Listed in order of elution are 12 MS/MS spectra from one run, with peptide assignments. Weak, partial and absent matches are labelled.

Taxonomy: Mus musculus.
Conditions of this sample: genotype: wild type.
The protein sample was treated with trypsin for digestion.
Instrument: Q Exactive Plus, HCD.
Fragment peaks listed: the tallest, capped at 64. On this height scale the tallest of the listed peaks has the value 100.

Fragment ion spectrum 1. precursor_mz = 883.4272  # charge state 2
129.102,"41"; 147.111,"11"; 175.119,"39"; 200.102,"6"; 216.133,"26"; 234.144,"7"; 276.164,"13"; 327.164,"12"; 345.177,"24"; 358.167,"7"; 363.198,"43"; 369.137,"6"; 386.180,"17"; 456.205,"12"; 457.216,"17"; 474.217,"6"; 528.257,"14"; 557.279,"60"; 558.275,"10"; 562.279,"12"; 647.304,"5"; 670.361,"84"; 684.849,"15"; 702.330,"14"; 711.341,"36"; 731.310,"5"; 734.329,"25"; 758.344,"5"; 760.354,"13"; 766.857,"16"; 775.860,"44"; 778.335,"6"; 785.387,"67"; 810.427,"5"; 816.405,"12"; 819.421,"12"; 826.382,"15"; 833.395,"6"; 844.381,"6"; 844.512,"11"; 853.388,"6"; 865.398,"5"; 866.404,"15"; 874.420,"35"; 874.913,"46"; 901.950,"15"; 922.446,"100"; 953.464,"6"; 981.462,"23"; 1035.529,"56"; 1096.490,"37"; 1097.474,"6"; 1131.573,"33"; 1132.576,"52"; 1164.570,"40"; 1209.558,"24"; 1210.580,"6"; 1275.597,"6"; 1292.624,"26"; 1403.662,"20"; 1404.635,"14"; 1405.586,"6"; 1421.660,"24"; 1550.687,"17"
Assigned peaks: {"y_1 +R": 175.119, "y_2 +T": 276.164, "y_3 +S": 363.198, "y_4 +H(cam)": 557.279, "y_5 +I": 670.361, "y_6 +D": 785.387, "y_7 +H": 922.446, "y_8 +L": 1035.529, "y_9 +E": 1164.570, "y_10 +Q": 1292.624, "y_11 +E": 1421.660, "y_11++": 711.341, "y_12++ +E": 775.860, "b_2 +SK": 216.133, "b_3 +E": 345.177, "b_4 +E": 474.217, "b_6 +QE": 731.310, "b_8 +LH": 981.462, "b_9 +D": 1096.490, "b_10 +I": 1209.558, "b_11 +H(cam)": 1403.662, "b_11++": 702.330, "y_10-NH3": 1275.597, "y_11-NH3": 1404.635, "y_12-H2O++": 766.857, "b_3-H2O": 327.164, "b_4-H2O": 456.205, "b_7-H2O": 826.382, "a_8": 953.464, "parent-H2O++": 874.420, "parent-NH3++": 874.913}
Putative IDs:
  SKEEQELHDIH(cam)STR - 90%
Monoisotopic mass: 1764.8391 Da
Mass error: +0.4 ppm
Matched intensity: 69%
Backbone bonds with an ion: 12 of 13
Order taken from the database: S1-K2

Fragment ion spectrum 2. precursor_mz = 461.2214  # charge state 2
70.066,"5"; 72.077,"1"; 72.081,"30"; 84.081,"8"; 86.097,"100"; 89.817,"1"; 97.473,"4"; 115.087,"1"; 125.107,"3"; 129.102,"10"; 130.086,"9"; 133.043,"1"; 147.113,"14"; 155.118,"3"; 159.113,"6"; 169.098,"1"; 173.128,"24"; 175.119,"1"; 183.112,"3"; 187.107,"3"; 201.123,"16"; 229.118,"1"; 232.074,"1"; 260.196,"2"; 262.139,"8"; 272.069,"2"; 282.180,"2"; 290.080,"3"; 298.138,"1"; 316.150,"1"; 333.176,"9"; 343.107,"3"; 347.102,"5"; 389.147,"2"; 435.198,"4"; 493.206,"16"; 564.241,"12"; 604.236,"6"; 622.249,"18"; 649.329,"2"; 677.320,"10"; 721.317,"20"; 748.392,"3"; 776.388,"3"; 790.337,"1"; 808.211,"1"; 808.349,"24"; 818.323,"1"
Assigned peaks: {"y_1 +K": 147.113, "y_2 +N(deam)": 262.139, "y_3 +A": 333.176, "y_4 +C(cam)": 493.206, "y_5 +E": 622.249, "y_6 +V": 721.317, "y_7 +S": 808.349, "b_2 +LS": 201.123, "y_1-H2O": 129.102, "y_1-NH3": 130.086, "y_3-NH3": 316.150, "y_5-H2O": 604.236, "y_7-H2O": 790.337, "b_2-H2O": 183.112, "b_3-H2O": 282.180, "a_2": 173.128, "internal-SV-CO": 159.113, "internal-SV-H2O": 169.098, "internal-SV": 187.107, "internal-VE": 229.118, "internal-C(cam)A": 232.074, "internal-EC(cam)-H2O": 272.069, "internal-EC(cam)": 290.080, "internal-C(cam)AN(deam)": 347.102, "internal-VEC(cam)": 389.147, "Imm-V": 72.081, "Imm-K-NH3": 84.081, "Imm-L/I": 86.097, "Imm-C(cam)": 133.043}
Putative IDs:
  LSVEC(cam)AN(deam)K - 99%
Monoisotopic mass: 920.4273 Da
Mass error: +1.0 ppm
Matched intensity: 85%
Backbone bonds with an ion: 7 of 7
Order taken from the database: none

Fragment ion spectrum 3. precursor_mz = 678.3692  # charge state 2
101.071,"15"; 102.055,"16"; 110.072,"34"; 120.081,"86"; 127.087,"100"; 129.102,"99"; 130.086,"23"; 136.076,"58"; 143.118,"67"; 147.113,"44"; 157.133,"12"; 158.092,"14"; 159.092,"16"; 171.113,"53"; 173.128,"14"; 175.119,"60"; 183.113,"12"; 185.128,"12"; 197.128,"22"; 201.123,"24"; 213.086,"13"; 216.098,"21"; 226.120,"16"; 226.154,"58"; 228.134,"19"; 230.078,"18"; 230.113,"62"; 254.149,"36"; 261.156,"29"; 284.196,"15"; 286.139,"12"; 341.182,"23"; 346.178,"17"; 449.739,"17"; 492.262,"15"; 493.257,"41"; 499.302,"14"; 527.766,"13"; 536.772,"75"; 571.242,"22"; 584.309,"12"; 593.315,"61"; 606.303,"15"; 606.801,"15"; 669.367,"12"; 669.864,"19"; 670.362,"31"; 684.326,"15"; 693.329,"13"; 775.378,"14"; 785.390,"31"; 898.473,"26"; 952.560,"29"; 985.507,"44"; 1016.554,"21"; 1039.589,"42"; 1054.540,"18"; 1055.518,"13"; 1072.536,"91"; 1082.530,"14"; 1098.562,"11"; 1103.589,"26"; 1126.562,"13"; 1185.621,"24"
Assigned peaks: {"y_1 +R": 175.119, "y_5": 670.362, "y_6 +D": 785.390, "y_7 +L": 898.473, "y_7++": 449.739, "y_8 +S": 985.507, "y_8++": 493.257, "y_9 +S": 1072.536, "y_9++": 536.772, "y_10 +L": 1185.621, "y_10++": 593.315, "b_2 +GL": 171.113, "b_3 +L": 284.196, "y_1-NH3": 158.092, "y_9-NH3": 1055.518, "y_9-H2O++": 527.766, "y_10-H2O++": 584.309, "a_2": 143.118, "parent-H2O++": 669.367, "Imm-H": 110.072, "parent-H2O++ M+1": 669.864}
Putative IDs:
  GLLSSLDH(cam)TSIR - 70%

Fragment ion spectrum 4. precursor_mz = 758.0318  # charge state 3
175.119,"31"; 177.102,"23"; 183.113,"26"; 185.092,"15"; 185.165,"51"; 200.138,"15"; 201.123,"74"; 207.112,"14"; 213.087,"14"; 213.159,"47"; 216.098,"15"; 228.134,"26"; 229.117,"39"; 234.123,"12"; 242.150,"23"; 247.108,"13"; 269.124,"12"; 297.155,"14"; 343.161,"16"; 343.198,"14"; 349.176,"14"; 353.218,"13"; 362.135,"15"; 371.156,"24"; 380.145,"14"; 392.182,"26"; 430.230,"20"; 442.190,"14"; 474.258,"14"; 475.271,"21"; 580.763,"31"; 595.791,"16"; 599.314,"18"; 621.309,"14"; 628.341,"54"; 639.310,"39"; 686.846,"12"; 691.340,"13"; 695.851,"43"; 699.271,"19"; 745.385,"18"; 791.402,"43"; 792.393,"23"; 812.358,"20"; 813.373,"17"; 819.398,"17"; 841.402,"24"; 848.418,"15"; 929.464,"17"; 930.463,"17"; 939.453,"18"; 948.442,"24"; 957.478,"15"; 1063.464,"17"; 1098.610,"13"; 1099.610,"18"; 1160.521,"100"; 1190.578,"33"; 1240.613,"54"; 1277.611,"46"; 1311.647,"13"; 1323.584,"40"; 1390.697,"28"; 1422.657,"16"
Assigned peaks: {"y_3 +SDK": 349.176, "y_5 +HI": 599.314, "y_7 +GY": 819.398, "y_8 +E": 948.442, "y_9 +D": 1063.464, "y_10 +P": 1160.521, "y_10++": 580.763, "y_11 +Y": 1323.584, "y_12 +V": 1422.657, "b_3 +AGV": 228.134, "b_4 +N(deam)": 343.161, "b_8": 848.418, "b_9-H2O": 929.464, "b_9-NH3": 930.463, "b_11-NH3": 1190.578, "a_3": 200.138, "internal-TLQ": 343.198, "internal-N(deam)YT-H2O": 362.135, "internal-N(deam)YT": 380.145, "internal-PDEGYH": 699.271}
Putative IDs:
  AGVN(deam)YTLQVYPDEGYHISDK at M+2 - 75%
  AGVNYTLQVYPDEGYHISDK at M+3 - 10%

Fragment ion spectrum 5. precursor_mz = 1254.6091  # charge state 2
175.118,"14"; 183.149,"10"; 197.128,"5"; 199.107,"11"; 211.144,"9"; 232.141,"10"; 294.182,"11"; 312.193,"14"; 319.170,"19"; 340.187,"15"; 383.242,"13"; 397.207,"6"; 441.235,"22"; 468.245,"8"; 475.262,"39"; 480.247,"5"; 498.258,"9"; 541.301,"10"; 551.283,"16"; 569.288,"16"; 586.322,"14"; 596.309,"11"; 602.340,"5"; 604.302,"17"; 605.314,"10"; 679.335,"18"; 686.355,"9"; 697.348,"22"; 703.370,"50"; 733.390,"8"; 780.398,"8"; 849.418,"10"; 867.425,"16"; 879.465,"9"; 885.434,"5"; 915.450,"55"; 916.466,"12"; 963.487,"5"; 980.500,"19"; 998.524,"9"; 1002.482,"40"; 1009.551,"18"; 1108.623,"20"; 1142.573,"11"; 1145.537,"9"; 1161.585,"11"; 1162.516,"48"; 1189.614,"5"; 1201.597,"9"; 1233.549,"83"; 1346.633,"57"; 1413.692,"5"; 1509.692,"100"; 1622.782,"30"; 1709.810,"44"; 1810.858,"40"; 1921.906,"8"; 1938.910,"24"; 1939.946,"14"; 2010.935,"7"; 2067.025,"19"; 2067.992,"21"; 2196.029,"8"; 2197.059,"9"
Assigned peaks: {"y_1 +R": 175.118, "y_2 +G": 232.141, "y_3 +S": 319.170, "y_5 +GV": 475.262, "y_6 +E": 604.302, "y_7 +V": 703.370, "y_9 +PD": 915.450, "y_10 +S": 1002.482, "y_11 +C(cam)": 1162.516, "y_12 +A": 1233.549, "y_13 +L": 1346.633, "y_14 +Y": 1509.692, "y_15 +I": 1622.782, "y_16 +S": 1709.810, "y_17 +T": 1810.858, "y_18 +Q": 1938.910, "y_21 +EGA": 2196.029, "b_2 +TP": 199.107, "b_3 +L": 312.193, "b_4 +E": 441.235, "b_5 +G": 498.258, "b_6 +A": 569.288, "b_7 +Q": 697.348, "b_9 +TS": 885.434, "b_10 +I": 998.524, "b_11 +Y": 1161.585, "y_7-NH3": 686.355, "y_18-NH3": 1921.906, "b_3-H2O": 294.182, "b_5-H2O": 480.247, "b_6-H2O": 551.283, "b_7-H2O": 679.335, "b_8-H2O": 780.398, "b_9-H2O": 867.425, "b_10-H2O": 980.500, "a_6": 541.301, "internal-PL-CO": 183.149, "internal-PL": 211.144, "internal-PLE": 340.187, "internal-PLEG": 397.207, "internal-PLEGA": 468.245}
Putative IDs:
  TPLEGAQTSIYLAC(cam)SPDVEGVSGR at M+1 - 99%
Monoisotopic mass: 2506.2010 Da
Matched intensity: 80%
Backbone bonds with an ion: 20 of 23
Order taken from the database: T1-P2, P16-D17, G20-V21

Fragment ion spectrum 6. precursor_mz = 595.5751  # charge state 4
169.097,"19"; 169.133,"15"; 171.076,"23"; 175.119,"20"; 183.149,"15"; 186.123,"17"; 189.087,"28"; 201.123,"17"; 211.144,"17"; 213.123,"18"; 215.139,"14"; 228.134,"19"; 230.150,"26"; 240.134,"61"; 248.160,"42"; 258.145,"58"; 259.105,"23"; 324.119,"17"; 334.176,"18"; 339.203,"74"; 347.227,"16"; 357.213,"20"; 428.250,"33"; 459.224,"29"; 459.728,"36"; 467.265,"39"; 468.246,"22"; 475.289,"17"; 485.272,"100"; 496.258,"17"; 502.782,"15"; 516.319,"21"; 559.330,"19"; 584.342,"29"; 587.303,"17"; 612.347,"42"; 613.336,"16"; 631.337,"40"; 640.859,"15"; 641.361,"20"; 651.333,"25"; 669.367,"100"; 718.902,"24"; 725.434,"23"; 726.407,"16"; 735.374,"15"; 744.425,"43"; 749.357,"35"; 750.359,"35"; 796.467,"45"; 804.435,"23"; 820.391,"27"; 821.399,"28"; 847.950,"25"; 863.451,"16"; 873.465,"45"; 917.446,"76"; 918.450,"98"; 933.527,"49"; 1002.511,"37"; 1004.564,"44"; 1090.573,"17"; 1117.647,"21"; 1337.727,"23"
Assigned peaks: {"y_2 +TK": 248.160, "y_3 +V": 347.227, "y_4 +Q": 475.289, "y_5 +H": 612.347, "y_6 +I": 725.434, "y_7 +A": 796.467, "y_8 +H": 933.527, "y_8++": 467.265, "y_9 +A": 1004.564, "y_9++": 502.782, "y_10 +L": 1117.647, "y_10++": 559.330, "y_11++ +Y": 640.859, "y_12 +G": 1337.727, "y_12++": 669.367, "y_13++ +V": 718.902, "y_15++ +GN": 804.435, "y_16++ +S": 847.950, "b_2 +(cam)-IS": 258.145, "b_3 +V": 357.213, "b_4 +A": 428.250, "b_5 +G": 485.272, "b_6 +V": 584.342, "b_2-H2O": 240.134, "b_3-H2O": 339.203, "a_2": 230.150, "internal-TS-H2O": 171.076, "internal-TS": 189.087, "internal-VT": 201.123, "internal-QV": 228.134, "internal-SGN": 259.105, "internal-GYL": 334.176, "y_11++ M+1": 641.361}
Putative IDs:
  (cam)-ISVAGVTSGNVGYLAHAIHQVTK - 70%

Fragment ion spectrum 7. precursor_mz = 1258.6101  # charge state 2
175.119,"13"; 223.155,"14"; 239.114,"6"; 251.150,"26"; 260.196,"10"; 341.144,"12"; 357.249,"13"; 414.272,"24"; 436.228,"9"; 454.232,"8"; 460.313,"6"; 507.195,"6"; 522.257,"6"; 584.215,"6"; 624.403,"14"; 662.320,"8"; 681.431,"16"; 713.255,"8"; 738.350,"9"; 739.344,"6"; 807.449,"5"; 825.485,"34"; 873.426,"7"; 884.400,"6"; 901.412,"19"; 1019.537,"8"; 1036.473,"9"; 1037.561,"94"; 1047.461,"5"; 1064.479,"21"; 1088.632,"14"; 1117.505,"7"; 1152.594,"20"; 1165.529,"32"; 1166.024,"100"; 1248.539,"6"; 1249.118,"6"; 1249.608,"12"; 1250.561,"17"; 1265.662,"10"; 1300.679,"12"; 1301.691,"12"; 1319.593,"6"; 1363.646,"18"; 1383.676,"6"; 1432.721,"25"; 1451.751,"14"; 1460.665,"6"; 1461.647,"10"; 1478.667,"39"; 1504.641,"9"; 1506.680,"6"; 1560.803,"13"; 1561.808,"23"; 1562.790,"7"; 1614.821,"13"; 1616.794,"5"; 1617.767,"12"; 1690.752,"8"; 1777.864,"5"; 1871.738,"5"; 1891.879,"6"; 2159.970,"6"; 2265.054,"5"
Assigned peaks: {"y_2 +LK": 260.196, "y_3 +P": 357.249, "y_4 +G": 414.272, "y_6 +PL": 624.403, "y_7 +G": 681.431, "y_9 +GS": 825.485, "y_11 +PD": 1037.561, "y_12 +D": 1152.594, "y_13 +I": 1265.662, "y_14 +W": 1451.751, "y_15 +Y": 1614.821, "y_16 +Y": 1777.864, "y_21": 2265.054, "b_2 +HL": 251.150, "b_4 +GQ": 436.228, "b_7 +TSN": 738.350, "b_8 +Y": 901.412, "b_9 +Y": 1064.479, "b_10 +W": 1250.561, "b_11 +I": 1363.646, "b_12 +D": 1478.667, "b_14 +PD": 1690.752, "y_11-H2O": 1019.537, "b_8-NH3": 884.400, "b_9-NH3": 1047.461, "b_12-H2O": 1460.665, "b_12-NH3": 1461.647, "a_2": 223.155, "a_8": 873.426, "parent-H2O++": 1249.118, "parent-NH3++": 1249.608}
Putative IDs:
  HLGQTSNYYWIDPDGSGPLGPLK at M+1 - 99%
Monoisotopic mass: 2514.2179 Da
Matched intensity: 55%
Backbone bonds with an ion: 14 of 22
Order taken from the database: H1-L2, G3-Q4, T5-N7, P13-D14, G15-S16, P18-L19, L22-K23

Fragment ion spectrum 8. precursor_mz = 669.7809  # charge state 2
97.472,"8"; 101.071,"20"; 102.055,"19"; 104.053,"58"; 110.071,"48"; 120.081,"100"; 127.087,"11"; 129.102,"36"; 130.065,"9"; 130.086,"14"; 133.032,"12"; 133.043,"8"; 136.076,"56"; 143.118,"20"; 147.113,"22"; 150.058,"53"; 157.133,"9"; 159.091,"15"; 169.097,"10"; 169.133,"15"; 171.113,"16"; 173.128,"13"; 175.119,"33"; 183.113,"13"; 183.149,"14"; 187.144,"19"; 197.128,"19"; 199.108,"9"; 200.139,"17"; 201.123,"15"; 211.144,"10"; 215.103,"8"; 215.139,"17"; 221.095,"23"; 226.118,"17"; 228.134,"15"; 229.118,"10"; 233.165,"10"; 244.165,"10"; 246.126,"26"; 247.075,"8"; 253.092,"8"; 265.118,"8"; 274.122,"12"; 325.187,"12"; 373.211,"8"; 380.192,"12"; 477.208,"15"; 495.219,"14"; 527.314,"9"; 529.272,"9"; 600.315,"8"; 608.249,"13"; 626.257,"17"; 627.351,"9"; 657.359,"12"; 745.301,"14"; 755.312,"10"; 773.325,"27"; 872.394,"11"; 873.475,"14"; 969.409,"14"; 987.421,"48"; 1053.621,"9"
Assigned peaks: {"y_1 +M": 150.058, "y_2 +A": 221.095, "b_3 +ELH": 380.192, "b_4 +D": 495.219, "b_5 +M": 626.257, "b_6 +F": 773.325, "b_7 +V": 872.394, "b_8 +D": 987.421, "b_4-H2O": 477.208, "b_5-H2O": 608.249, "b_6-H2O": 755.312, "b_8-H2O": 969.409, "a_1": 102.055, "a_2": 215.139, "internal-VD": 215.103, "internal-DM": 247.075, "internal-HD": 253.092, "Imm-M": 104.053, "Imm-H": 110.071, "Imm-F": 120.081}
Putative IDs:
  ELHDMFVDMAM - 99%
Monoisotopic mass: 1337.5454 Da
Mass error: +1.4 ppm
Matched intensity: 44%
Backbone bonds with an ion: 8 of 10
Order taken from the database: E1-H3

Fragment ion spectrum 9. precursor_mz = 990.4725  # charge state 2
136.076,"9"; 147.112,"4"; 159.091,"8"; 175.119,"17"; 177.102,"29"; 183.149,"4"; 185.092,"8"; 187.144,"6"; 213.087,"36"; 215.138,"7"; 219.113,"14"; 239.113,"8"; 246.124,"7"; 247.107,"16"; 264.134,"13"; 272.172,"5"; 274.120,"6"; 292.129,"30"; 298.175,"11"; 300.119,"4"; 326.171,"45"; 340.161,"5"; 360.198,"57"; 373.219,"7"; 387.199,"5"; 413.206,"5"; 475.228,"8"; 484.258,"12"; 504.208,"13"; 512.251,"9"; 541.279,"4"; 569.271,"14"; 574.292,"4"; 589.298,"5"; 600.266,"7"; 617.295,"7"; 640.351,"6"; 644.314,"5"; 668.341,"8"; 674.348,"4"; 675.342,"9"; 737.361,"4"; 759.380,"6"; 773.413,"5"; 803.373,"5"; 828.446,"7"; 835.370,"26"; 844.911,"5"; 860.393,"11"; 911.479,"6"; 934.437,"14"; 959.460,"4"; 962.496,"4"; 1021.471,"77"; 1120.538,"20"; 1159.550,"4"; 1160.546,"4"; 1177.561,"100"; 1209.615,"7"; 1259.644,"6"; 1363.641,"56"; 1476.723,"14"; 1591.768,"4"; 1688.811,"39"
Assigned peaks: {"y_1 +R": 175.119, "y_3 +GQ": 360.198, "y_4 +D": 475.228, "y_5 +V": 574.292, "y_6 +T": 675.342, "y_7 +C(cam)": 835.370, "y_8 +V": 934.437, "y_9 +S": 1021.471, "y_10 +V": 1120.538, "y_11 +G": 1177.561, "y_12 +W": 1363.641, "y_13 +L": 1476.723, "y_15 +PD": 1688.811, "y_15++": 844.911, "b_2 +(cam)-FS": 292.129, "b_4 +PD": 504.208, "b_5 +L": 617.295, "b_6 +W": 803.373, "b_7 +G": 860.393, "b_8 +V": 959.460, "y_11-H2O": 1159.550, "b_2-H2O": 274.120, "a_1": 177.102, "a_2": 264.134, "a_5": 589.298, "internal-SP": 185.092, "internal-PD": 213.087, "internal-SPD": 300.119, "internal-PDL": 326.171, "internal-SPDL": 413.206, "internal-PDLW": 512.251, "internal-PDLWG": 569.271, "internal-PDLWGV": 668.341, "Imm-W": 159.091, "y_11-H2O M+1": 1160.546}
Putative IDs:
  (cam)-FSPDLWGVSVC(cam)TVDGQR - 65%

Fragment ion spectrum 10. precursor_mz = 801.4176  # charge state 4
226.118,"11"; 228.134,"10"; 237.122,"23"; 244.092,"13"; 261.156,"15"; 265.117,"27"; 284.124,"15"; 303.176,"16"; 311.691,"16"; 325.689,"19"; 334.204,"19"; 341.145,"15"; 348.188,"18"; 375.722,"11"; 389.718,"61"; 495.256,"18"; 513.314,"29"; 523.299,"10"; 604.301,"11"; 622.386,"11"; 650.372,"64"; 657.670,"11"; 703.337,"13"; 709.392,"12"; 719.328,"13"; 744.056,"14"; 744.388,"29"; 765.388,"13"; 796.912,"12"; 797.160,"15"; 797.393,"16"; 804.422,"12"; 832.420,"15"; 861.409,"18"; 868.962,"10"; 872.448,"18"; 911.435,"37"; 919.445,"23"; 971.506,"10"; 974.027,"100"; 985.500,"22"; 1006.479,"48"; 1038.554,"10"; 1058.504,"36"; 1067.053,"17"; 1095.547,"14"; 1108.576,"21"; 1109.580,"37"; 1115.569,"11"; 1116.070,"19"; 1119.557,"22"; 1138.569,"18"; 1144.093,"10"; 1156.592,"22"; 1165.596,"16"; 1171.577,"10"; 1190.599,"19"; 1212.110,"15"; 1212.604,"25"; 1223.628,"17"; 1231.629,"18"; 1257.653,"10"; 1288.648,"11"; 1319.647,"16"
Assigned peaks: {"y_2 +NK": 261.156, "y_3 +S": 348.188, "y_4 +F": 495.256, "y_6 +TL": 709.392, "y_7 +Y": 872.448, "y_8 +V": 971.506, "y_10 +PY": 1231.629, "y_19++": 1138.569, "y_20++ +F": 1212.110, "y_26+++": 1038.554, "b_5": 513.314, "b_6 +H": 650.372, "b_6++": 325.689, "b_7++ +Q": 389.718, "b_17++": 985.500, "b_19++ +PY": 1115.569, "b_19+++": 744.056, "b_20-NH3++": 1156.592, "b_22-NH3++": 1288.648, "b_19+++ M+1": 744.388, "b_19++ M+1": 1116.070, "y_20++ M+1": 1212.604}
Putative IDs:
  SRGVLHQFSGTETNRIWPYVYTLFSNK at M+2 - 90%
Monoisotopic mass: 3199.6203 Da
Matched intensity: 37%
Backbone bonds with an ion: 12 of 26
Order taken from the database: R2-L5, S9-W17, P18-Y19, T22-L23, N26-K27

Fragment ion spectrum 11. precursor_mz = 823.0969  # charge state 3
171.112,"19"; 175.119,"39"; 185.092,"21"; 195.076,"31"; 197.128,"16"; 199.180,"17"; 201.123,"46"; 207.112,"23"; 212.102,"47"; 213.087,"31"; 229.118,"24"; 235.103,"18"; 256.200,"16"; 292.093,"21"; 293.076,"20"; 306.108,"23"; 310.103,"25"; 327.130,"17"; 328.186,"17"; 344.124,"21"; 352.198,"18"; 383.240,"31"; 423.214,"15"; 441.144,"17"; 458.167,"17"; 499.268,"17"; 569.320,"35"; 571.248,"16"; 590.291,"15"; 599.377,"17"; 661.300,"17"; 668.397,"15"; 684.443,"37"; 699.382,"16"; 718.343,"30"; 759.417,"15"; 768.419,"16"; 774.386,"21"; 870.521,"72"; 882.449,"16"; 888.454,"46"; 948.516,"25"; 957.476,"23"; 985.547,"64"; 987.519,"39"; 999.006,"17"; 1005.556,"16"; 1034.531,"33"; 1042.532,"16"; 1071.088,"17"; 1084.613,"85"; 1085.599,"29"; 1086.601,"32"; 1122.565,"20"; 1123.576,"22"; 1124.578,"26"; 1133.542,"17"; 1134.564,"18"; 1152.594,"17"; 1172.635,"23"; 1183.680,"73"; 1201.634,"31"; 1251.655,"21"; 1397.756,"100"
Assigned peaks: {"y_3 +HVK": 383.240, "y_4 +W": 569.320, "y_5 +V": 668.397, "y_9": 1086.601, "y_10 +D": 1201.634, "y_12 +PV": 1397.756, "y_12++": 699.382, "y_16++": 948.516, "b_2 +NP": 212.102, "b_3 +D": 327.130, "b_4 +M": 458.167, "b_5 +L": 571.248, "b_18++": 1042.532, "b_2-NH3": 195.076, "b_3-NH3": 310.103, "b_4-NH3": 441.144, "internal-TIH": 352.198, "internal-VWH": 423.214, "internal-FTIH": 499.268}
Putative IDs:
  NPDMLFTIHPVDGTFLVWHVK at M+1 - 99%
Monoisotopic mass: 2465.2566 Da
Matched intensity: 30%
Backbone bonds with an ion: 10 of 20
Order taken from the database: N1-P2, F6-H9, P10-V11, G13-L16, H19-K21

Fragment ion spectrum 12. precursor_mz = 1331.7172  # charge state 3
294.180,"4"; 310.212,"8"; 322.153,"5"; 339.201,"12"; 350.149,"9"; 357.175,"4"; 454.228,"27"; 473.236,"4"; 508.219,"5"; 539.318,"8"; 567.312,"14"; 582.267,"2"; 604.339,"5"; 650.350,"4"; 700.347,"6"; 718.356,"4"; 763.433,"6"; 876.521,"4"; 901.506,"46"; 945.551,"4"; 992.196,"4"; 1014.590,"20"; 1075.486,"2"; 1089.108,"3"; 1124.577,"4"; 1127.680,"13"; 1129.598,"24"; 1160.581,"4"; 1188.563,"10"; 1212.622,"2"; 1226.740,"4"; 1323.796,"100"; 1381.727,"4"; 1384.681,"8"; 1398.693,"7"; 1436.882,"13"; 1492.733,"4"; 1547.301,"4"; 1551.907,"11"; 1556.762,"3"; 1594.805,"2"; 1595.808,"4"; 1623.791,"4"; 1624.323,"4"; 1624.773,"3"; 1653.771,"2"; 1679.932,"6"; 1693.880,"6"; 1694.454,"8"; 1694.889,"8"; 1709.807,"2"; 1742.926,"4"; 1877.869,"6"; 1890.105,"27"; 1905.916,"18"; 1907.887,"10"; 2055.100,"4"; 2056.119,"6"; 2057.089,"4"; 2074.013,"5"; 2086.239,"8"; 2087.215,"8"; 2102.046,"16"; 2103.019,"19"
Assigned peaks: {"y_6": 604.339, "y_9 +PSI": 901.506, "y_10 +L": 1014.590, "y_11 +I": 1127.680, "y_12 +V": 1226.740, "y_13 +P": 1323.796, "y_14 +L": 1436.882, "y_15 +D": 1551.907, "y_18 +PLQ": 1890.105, "y_18++": 945.551, "y_20 +PV": 2086.239, "b_2 +YW": 350.149, "b_4 +GT": 508.219, "b_6 +PI": 718.356, "b_13": 1492.733, "b_15 +C(cam)G": 1709.807, "b_17 +PV": 1905.916, "b_19 +PV": 2102.046, "b_6-H2O": 700.347, "a_2": 322.153, "internal-PVP": 294.180, "internal-PIV": 310.212, "internal-PLQ": 339.201, "internal-LQD": 357.175, "internal-PLQD": 454.228, "internal-PLQDL": 567.312, "internal-PAC(cam)GPV": 582.267, "internal-PVPLQD": 650.350}
Putative IDs:
  YWGTPIPIVHC(cam)PAC(cam)GPVPVPLQDLPVILPSIASLTGR at M+2 - 90%
Monoisotopic mass: 3990.1264 Da
Matched intensity: 65%
Backbone bonds with an ion: 15 of 36
Order taken from the database: Y1-W2, G3-T4, P5-I6, P7-A13, C14-G15, P16-V17, P18-V19, P20-Q22, P29-I31, A32-R37